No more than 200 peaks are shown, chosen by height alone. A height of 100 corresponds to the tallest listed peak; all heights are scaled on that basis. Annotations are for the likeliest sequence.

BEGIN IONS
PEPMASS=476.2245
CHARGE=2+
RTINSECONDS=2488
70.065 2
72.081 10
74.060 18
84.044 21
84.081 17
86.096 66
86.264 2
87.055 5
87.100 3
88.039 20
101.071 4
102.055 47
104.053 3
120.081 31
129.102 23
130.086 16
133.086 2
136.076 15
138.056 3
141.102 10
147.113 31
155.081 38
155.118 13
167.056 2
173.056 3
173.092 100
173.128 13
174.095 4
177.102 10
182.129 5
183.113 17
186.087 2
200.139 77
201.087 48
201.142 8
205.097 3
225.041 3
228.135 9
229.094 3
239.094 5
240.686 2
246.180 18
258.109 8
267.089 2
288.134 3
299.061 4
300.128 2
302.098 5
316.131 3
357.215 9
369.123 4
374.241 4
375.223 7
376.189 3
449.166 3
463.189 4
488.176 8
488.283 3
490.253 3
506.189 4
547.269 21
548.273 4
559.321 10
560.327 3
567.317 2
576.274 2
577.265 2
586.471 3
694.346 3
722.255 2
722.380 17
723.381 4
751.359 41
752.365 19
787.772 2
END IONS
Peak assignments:
- 147.113: y_1 +K
- 246.180: y_2 +V
- 375.223: y_3 +E
- 490.253: y_4 +D
- 547.269: y_5 +G
- 694.346: y_6 +F
- 751.359: y_7 +G
- 376.189: y_7(2+)
- 201.087: b_2 +AE
- 258.109: b_3 +G
- 129.102: y_1-H2O
- 130.086: y_1-NH3
- 357.215: y_3-H2O
- 173.092: a_2
- 302.098: int. GDE
- 449.166: int. FGDE
- 72.081: immonium V
- 84.044: immonium E-H2O
- 84.081: immonium K-NH3
- 88.039: immonium D
- 102.055: immonium E
- 120.081: immonium F
- 174.095: a_2+i
- 548.273: y_5+i
- 752.365: y_7+i
Sequence: AEGFGDEVK
Certainty: 99%
Modifications: none
Monoisotopic mass: 950.4345 Da
Error: -0.1 ppm
Share of listed intensity explained: 54%
Backbone bonds with an ion: 7 of 8
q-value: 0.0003
Taxon: Helicobacter pylori
Order not fixed by the main ion series: A1-E2

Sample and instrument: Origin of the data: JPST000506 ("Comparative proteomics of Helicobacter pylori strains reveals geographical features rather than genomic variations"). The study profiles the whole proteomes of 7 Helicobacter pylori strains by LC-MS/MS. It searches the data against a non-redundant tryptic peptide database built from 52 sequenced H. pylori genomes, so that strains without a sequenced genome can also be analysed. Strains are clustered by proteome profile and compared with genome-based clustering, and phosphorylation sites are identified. Conditions of this sample: organism: Helicobacter pylori. Digested with trypsin.